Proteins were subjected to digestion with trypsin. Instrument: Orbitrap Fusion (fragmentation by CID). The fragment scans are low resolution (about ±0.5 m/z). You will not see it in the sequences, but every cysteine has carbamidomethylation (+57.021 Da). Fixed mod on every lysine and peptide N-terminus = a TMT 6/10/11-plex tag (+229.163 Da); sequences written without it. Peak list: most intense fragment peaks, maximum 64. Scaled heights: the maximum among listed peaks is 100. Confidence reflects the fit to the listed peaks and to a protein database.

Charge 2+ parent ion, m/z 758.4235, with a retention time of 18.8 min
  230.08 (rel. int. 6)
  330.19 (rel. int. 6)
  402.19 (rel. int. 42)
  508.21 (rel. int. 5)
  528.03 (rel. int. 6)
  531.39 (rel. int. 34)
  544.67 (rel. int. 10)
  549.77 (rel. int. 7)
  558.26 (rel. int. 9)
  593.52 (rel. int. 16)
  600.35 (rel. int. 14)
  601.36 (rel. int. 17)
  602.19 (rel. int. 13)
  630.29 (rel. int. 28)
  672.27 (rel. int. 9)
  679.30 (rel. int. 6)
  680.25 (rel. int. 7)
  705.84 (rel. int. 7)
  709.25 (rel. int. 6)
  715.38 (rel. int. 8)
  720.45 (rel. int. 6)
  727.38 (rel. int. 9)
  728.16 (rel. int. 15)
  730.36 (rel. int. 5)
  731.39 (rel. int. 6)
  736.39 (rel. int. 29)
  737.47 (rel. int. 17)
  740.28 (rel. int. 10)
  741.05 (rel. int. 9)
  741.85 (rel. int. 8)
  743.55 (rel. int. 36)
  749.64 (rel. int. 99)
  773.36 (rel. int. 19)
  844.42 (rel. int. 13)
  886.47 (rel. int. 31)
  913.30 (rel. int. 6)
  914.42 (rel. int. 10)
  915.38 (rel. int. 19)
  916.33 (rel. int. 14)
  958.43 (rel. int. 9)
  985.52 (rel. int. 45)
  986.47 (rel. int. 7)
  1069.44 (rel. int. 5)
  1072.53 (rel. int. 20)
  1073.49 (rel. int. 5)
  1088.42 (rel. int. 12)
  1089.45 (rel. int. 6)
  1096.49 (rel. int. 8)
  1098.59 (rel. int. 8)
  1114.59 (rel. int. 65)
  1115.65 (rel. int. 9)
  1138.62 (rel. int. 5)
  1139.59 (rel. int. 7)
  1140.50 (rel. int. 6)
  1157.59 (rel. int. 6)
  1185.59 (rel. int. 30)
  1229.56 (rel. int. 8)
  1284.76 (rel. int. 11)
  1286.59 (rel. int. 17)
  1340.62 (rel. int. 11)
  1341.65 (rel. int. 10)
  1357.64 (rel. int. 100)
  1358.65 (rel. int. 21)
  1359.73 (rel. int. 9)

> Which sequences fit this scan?
1. GDEVLTNGGLVGR - confident

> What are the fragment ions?
b2	402.19
b3	531.39
y6	558.26
b4	630.29
y7	672.27
a5	715.38
b5	743.55
precursor-18^2+	749.64
y8	773.36
b6	844.42
y9	886.47
b7	958.43
y10	985.52
y10 M+1	986.47
b9	1072.53
b9 M+1	1073.49
y11-18	1096.49
y11	1114.59
y11 M+1	1115.65
a10	1157.59
b10	1185.59
y12	1229.56
b11	1284.76